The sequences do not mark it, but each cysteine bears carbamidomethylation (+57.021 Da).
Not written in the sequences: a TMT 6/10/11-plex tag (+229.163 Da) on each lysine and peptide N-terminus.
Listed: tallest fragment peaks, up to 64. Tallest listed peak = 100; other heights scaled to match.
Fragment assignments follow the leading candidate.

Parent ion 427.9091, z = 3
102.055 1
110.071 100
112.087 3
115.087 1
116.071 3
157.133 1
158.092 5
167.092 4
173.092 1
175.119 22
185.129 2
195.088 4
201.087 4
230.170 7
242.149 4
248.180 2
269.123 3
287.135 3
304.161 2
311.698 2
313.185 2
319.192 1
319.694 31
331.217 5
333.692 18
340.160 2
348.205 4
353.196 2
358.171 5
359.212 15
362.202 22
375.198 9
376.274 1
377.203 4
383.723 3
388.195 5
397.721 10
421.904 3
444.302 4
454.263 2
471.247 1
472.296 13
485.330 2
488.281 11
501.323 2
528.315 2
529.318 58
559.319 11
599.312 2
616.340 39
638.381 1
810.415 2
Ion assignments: {"y1": 175.12, "y2": 304.16, "y3": 375.20, "y4": 488.28, "y5": 559.32, "y6": 616.34, "y7(2+)": 377.20, "y8": 810.42, "b1": 359.21, "b2": 472.30, "b3": 529.32, "b4(2+)": 333.69, "b5(2+)": 362.20, "b6(2+)": 397.72, "b7(2+)": 454.26, "y1-NH3": 158.09, "y2-NH3": 287.14, "y3-NH3": 358.17, "y6-NH3": 599.31, "b5-H2O(2+)": 353.20, "a1": 331.22, "a2": 444.30, "a3": 501.32, "precursor-H2O(3+)": 421.90, "AL-CO internal": 157.13, "GH-CO internal": 167.09, "AE-CO internal": 173.09, "AL internal": 185.13, "GH internal": 195.09, "AE internal": 201.09, "GAL internal": 242.15, "GALA internal": 313.19, "E immonium": 102.06, "H immonium": 110.07, "R-NH3 immonium": 112.09, "cleaved tag": 230.17}
Candidate: ELGHGALAER (confidence 99%)
Calculated mass: 1280.7040 Da; Explained intensity: 86%; Cleavages seen: 9 of 9; From protein: Polyribonucleotide nucleotidyltransferase 1, mitochondrial (PNPT1, A0A1D5NZ09); Residues: 464-473; Order not shown by the fragments: none

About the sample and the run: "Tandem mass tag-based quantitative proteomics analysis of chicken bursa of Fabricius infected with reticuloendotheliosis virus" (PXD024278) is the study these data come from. Biological source: Gallus gallus. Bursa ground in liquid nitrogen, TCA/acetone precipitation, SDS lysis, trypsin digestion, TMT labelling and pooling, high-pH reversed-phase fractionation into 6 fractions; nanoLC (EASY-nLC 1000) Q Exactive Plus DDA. Sample details: strain: specific-pathogen-free chicken; material: bursa of Fabricius; fraction: 5. Digestion protease: trypsin. Fragment spectra were generated by HCD and measured on Q Exactive Plus.